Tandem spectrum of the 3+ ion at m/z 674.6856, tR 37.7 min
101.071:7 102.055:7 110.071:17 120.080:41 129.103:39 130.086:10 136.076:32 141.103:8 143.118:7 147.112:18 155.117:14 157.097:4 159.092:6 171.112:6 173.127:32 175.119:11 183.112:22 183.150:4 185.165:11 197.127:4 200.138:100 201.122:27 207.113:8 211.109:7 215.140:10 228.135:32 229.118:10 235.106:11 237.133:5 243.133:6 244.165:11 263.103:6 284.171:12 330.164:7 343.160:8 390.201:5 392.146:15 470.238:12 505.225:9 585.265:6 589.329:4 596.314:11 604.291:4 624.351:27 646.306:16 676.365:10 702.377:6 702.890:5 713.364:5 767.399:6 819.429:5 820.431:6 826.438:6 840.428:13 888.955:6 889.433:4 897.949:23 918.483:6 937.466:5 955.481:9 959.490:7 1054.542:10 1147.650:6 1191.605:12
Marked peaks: [(102.06, "imm E"), (110.07, "imm H"), (120.08, "imm F"), (129.10, "y1-H2O"), (130.09, "y1-NH3"), (147.11, "y1"), (200.14, "a2"), (201.12, "internal LD-CO"), (207.11, "y3(2+)"), (211.11, "b2-NH3"), (215.14, "internal EL-CO"), (228.14, "b2"), (229.12, "internal LD"), (235.11, "internal DF-CO"), (237.13, "internal VH"), (243.13, "internal EL"), (263.10, "internal DF"), (284.17, "y2"), (343.16, "b3"), (390.20, "internal FEL"), (392.15, "internal DFE"), (470.24, "y4"), (505.23, "internal LDFE"), (585.27, "y5"), (596.31, "y10(2+)"), (702.38, "y12(2+)"), (713.36, "y6"), (826.44, "y7"), (840.43, "y14(2+)"), (888.96, "y15-H2O(2+)"), (889.43, "y15-NH3(2+)"), (897.95, "y15(2+)"), (937.47, "y8-H2O"), (955.48, "y8"), (1054.54, "y9"), (1191.61, "y10")]
Top hit: NLDFELVHVELKDGEHK, 99%
PTMs: none
Formula: C90H140N24O29
Intensity explained: 65%
Bond coverage: 13 of 16
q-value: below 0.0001
Neutral mass: 2021.035 Da

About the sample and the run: The sample was prepared from Arabidopsis thaliana. The study asks how heat stress changes the nuclear proteome of Arabidopsis seedlings. Nuclei were isolated from 15-day-old Col-0 seedlings at 22 °C, after 37 °C for 4 h or 24 h, and after 24 h recovery at 22 °C, with three biological replicates each, and analysed by label-free quantification. Protease for the digest: trypsin. Instrument = Q Exactive Plus.